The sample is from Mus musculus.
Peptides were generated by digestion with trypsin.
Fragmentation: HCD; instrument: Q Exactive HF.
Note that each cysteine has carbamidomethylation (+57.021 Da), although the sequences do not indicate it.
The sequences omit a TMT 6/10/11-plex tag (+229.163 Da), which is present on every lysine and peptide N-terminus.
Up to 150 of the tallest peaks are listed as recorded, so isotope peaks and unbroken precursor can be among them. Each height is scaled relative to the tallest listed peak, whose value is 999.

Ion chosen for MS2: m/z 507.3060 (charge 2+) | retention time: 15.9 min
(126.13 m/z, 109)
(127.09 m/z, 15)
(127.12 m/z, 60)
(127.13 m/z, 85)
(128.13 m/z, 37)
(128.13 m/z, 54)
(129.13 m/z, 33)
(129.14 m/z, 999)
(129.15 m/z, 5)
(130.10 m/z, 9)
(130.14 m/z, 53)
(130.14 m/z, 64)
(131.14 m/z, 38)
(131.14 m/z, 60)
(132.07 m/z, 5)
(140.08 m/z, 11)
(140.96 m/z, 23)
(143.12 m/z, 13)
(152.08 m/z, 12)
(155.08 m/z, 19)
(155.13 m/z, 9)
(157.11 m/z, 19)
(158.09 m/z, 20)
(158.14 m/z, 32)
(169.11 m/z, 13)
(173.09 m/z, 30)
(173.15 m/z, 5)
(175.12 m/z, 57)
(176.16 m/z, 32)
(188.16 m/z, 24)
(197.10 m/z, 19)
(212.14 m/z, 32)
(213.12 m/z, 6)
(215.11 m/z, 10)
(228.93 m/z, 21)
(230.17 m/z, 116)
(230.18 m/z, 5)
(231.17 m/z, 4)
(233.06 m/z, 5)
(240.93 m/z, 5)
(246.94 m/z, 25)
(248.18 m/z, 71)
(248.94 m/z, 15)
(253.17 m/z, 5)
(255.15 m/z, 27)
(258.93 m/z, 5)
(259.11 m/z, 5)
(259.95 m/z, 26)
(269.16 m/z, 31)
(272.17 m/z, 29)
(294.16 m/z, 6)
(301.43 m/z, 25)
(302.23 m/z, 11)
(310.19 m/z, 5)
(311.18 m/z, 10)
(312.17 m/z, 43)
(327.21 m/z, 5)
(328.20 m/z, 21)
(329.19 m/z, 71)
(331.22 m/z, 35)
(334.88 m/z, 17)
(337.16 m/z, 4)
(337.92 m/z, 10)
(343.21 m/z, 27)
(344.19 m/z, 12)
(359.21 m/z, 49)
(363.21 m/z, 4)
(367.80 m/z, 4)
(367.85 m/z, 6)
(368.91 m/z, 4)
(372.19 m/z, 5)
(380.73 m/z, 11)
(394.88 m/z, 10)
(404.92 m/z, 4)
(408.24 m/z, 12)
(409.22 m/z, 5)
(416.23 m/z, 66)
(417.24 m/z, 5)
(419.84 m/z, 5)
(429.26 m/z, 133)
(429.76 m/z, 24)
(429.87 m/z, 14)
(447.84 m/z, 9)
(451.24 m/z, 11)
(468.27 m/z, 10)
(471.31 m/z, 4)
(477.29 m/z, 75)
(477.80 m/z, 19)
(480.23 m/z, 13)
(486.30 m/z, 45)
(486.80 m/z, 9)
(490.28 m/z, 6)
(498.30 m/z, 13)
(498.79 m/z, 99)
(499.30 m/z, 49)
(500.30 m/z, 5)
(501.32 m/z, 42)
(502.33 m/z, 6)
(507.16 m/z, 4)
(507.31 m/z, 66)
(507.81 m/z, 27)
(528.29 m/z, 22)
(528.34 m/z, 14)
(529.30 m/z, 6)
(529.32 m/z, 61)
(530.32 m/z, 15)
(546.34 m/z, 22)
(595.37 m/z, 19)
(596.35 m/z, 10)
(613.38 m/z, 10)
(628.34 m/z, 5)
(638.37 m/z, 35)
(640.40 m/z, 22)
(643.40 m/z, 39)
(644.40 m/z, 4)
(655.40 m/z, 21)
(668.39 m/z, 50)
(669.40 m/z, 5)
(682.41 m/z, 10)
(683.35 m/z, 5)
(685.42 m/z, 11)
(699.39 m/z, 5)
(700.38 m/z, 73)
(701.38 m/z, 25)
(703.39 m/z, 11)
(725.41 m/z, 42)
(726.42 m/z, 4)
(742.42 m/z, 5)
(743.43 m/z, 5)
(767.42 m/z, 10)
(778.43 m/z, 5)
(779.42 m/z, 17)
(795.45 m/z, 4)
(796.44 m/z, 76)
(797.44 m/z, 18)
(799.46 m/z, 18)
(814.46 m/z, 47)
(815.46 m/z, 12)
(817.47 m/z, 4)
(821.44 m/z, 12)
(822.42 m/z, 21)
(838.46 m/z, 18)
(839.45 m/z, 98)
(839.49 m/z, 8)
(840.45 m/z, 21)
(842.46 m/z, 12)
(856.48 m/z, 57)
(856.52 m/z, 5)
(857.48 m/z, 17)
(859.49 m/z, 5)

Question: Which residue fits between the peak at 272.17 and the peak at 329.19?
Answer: Gap of 57.02 observed, consistent with residue mass 57.02 for glycine (G).

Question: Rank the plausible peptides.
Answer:
  EGIRGPR | high, 98%

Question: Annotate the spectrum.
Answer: 126.13 reporter, 127.12 reporter, 127.13 reporter, 128.13 reporter, 128.13 reporter, 129.13 reporter, 129.14 reporter, 130.14 reporter, 130.14 reporter, 131.14 reporter, 131.14 reporter, 157.11 y1-H2O, 158.09 y1-NH3, 175.12 y1, 230.17 intact tag, 231.17 intact tag iso1, 255.15 y2-NH3, 272.17 y2, 311.18 y3-H2O, 312.17 y3-NH3, 327.21 internal GIR, 328.20 y6^2, 329.19 y3, 331.22 a1, 343.21 b4^2, 359.21 b1, 363.21 b5-NH3^2, 416.23 b2, 417.24 b2 iso1, 468.27 y4-NH3, 498.30 parent-H2O^2, 498.79 parent-NH3^2, 499.30 parent-NH3^2 iso1, 501.32 a3, 502.33 a3 iso1, 507.31 parent^2, 507.81 parent^2 iso1, 529.32 b3, 530.32 b3 iso1, 638.37 y6-NH3, 655.40 y6, 668.39 b4-NH3, 669.40 b4-NH3 iso1, 685.42 b4, 725.41 b5-NH3, 726.42 b5-NH3 iso1, 839.49 b6